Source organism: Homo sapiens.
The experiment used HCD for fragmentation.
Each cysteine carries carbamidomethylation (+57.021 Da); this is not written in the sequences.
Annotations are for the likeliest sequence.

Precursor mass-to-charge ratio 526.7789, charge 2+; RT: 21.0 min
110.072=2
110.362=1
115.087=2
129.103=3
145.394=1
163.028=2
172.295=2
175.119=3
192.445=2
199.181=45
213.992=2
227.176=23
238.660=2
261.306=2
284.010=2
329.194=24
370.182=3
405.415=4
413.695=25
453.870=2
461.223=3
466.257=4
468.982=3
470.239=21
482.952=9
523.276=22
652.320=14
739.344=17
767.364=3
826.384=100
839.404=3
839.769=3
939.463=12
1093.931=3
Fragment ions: 175.119 y1 +R, 329.194 y3 +PG, 466.257 y4 +H, 523.276 y5 +G, 652.320 y6 +E, 739.344 y7 +S, 370.182 y7++, 826.384 y8 +S, 413.695 y8++, 939.463 y9 +L, 470.239 y9++, 227.176 b2 +IL, 199.181 a2, 110.072 imm. H
Candidate peptides:
1. ILSSEGHPGR 99%
Modified residues: none | Precursor mass error: +2.1 ppm | Matched intensity: 85% | Protein match: Probable tRNA (uracil-O(2)-)-methyltransferase (TRMT44, Q8IYL2)